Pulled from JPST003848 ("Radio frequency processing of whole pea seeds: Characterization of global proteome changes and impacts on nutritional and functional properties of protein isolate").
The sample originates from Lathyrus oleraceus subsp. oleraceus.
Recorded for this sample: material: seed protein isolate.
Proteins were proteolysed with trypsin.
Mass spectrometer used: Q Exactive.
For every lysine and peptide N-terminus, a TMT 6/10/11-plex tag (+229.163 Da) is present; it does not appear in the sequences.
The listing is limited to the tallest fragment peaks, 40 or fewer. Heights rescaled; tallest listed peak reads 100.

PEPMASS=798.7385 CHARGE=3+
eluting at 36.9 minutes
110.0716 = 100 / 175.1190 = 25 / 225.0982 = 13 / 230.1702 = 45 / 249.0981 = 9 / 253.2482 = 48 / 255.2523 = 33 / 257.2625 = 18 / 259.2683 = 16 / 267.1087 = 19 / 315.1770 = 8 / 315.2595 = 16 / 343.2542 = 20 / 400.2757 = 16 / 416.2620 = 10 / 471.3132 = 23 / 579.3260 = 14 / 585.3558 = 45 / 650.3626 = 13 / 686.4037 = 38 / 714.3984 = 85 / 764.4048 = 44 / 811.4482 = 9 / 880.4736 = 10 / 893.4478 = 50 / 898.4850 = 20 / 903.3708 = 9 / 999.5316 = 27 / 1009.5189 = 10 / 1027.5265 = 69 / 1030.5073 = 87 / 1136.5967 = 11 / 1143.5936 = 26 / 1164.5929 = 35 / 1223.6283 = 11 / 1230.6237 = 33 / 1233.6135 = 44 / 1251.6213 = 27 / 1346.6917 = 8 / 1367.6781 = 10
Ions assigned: 110.0716 imm. H, 175.1190 y1, 225.0982 int HS, 230.1702 tag ion, 249.0981 int EH-H2O, 267.1087 int EH, 315.2595 a1, 343.2542 b1, 400.2757 b2, 416.2620 y4, 471.3132 b3, 579.3260 y5, 585.3558 b4, 650.3626 y6, 686.4037 a5, 714.3984 b5, 764.4048 y7, 811.4482 b6, 880.4736 b7-H2O, 893.4478 y8, 898.4850 b7, 999.5316 a8, 1009.5189 b8-H2O, 1027.5265 b8, 1030.5073 y9, 1136.5967 a9, 1143.5936 y10, 1164.5929 b9, 1223.6283 a10, 1230.6237 y11, 1233.6135 b10-H2O, 1251.6213 b10, 1346.6917 b11-H2O, 1367.6781 y12
Proposed peptides:
- IGANEPSEHSIHENAYGLAR, confident
Modifications: only the fixed ones
Theoretical neutral mass: 2393.1927 Da
Precursor error: +0.4 ppm
Explained intensity: 89%
Bonds covered: 17 of 19
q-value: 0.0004
Order not fixed by the main ion series: G17-A19